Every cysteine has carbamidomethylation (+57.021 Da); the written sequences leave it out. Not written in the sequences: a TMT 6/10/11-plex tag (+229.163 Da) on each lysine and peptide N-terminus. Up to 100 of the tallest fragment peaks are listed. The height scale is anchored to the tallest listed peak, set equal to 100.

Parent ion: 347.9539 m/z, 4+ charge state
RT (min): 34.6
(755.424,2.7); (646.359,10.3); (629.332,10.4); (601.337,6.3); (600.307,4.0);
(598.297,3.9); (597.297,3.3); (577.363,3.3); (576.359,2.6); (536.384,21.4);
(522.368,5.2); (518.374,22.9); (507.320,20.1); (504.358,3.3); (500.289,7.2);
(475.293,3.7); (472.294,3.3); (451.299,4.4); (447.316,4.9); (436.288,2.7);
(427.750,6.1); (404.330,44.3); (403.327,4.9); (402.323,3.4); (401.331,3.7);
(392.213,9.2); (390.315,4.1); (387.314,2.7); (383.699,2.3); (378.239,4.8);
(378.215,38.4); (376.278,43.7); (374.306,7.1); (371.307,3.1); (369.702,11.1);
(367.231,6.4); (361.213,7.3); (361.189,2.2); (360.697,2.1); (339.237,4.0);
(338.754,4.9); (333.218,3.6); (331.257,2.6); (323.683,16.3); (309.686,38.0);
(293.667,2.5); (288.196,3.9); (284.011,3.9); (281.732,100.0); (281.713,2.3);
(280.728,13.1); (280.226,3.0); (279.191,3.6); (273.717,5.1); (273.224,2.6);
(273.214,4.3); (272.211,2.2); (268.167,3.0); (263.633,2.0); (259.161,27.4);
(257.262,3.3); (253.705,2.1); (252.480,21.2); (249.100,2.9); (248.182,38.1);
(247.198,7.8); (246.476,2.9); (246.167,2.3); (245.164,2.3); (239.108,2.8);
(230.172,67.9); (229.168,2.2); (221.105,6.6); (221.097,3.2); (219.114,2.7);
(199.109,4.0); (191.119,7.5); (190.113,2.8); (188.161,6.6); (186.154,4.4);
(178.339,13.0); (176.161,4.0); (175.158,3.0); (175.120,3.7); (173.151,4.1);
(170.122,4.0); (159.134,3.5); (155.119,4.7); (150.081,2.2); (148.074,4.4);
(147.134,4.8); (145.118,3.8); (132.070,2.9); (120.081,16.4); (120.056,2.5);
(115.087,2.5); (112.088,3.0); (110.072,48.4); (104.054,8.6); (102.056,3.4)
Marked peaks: y1 = 376.278, y2 = 507.320, b1 = 361.213, b2++ = 259.161, b3 = 646.359, b3++ = 323.683, b4++ = 392.213, b2-NH3 = 500.289, b3-NH3 = 629.332, b4-NH3++ = 383.699, a1 = 333.218, immonium E = 102.056, immonium M = 104.054, immonium H = 110.072, immonium R-NH3 = 112.088, tag ion = 230.172
Proposed sequence: MREHVMK - near certain, 99%
Theoretical neutral mass: 1387.7834 Da; Error: +2.2 ppm; Bonds covered: 6 of 6; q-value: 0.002; Measured neutral mass: 1387.786 Da

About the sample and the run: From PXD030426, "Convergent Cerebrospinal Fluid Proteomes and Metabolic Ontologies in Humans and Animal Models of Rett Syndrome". Species listed for the study: Homo sapiens and Rattus norvegicus. Digested with trypsin. The measurements used Orbitrap Fusion Lumos as the mass spectrometer and HCD for fragmentation.